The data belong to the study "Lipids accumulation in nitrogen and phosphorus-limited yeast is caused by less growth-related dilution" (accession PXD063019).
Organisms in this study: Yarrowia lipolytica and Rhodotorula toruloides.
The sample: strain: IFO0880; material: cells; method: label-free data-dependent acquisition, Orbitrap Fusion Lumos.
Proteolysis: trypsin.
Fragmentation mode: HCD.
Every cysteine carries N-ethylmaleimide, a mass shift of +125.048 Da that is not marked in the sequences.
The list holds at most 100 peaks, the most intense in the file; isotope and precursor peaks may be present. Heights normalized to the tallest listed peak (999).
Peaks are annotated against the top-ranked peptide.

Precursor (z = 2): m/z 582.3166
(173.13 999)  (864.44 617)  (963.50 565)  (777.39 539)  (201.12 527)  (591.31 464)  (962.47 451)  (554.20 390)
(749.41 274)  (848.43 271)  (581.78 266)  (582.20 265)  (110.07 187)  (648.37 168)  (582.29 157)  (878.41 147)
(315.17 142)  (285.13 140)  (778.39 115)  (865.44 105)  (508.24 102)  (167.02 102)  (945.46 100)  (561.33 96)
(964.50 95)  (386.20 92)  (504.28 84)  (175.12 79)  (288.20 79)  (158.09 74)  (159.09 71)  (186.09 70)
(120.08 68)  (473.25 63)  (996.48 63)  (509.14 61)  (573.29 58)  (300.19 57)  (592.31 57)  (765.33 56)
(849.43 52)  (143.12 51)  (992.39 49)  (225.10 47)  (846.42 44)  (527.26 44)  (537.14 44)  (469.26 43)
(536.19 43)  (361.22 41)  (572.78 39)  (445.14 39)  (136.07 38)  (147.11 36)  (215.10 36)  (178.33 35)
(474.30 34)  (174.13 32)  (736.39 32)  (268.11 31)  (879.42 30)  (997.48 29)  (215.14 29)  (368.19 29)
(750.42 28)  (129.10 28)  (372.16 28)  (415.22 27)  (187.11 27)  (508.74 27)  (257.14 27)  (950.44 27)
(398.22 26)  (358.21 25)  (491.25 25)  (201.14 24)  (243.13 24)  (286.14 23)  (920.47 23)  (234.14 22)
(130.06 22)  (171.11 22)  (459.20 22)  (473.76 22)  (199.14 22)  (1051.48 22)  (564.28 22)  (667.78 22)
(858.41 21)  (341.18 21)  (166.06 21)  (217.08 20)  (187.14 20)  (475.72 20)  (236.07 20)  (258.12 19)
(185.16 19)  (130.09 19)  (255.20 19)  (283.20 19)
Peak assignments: a(2) = 173.13; y(8) = 864.44; y(9) = 963.50; b(2) = 201.12; y(7) = 749.41; y(6) = 648.37; y(8) M+1 = 865.44; y(5) = 561.33; y(9) M+1 = 964.50; y(1) = 175.12; y(1)-17 = 158.09; y(9)-18^2 = 473.25; b(3) = 300.19; y(8)-18 = 846.42; y(3) = 361.22; internal VD = 215.10; y(4) = 474.30; a(2) M+1 = 174.13; y(7) M+1 = 750.42; b(4) = 415.22; internal SV = 187.11; y(9)-18^2 M+1 = 473.76; internal DT = 217.08
Suggested sequence: SLVDTSSLSVR [0.99]
Precursor mass error: -0.6 ppm; Matched intensity: 40%; Bonds covered: 8 of 10